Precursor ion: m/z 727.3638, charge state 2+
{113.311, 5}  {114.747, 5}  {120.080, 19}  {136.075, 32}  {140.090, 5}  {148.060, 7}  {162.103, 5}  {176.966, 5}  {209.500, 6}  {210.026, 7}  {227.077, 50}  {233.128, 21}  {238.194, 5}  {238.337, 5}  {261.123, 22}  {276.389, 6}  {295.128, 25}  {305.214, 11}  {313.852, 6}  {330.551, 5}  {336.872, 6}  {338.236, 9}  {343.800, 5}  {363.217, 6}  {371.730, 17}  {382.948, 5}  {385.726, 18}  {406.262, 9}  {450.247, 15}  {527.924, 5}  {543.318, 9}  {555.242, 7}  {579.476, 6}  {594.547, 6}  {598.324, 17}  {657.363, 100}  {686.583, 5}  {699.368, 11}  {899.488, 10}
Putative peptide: (+304.21)-THNLEPYFE
Estimated confidence: very strong
Other possibilities: none found
Share of listed intensity explained: 59%
Cleavages seen: 7 of 8
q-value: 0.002
Organism: Homo sapiens
Cleavage: one end was not made by the enzyme
Identified fragments:
y1+ +E 148.060
y2+ +F 295.128
y4+ +PY 555.242
b1+ +(+304.21)-T 406.262
b2+ +H 543.318
b3+ +N 657.363
b4++ +L 385.726
b5+ +E 899.488
b5++ 450.247
int. PY-CO 233.128
int. PY 261.123
immonium F 120.080
immonium Y 136.075
cleaved tag 305.214

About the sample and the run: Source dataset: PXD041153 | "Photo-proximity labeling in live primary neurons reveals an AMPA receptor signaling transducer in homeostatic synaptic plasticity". Sample origin: Rattus norvegicus. Sample conditions: material: primary neurons. Peptides were produced with trypsin as the protease. Acquired on Orbitrap Exploris 480. Processing: isotope clusters collapsed and converted to charge 1; other peaks left as measured.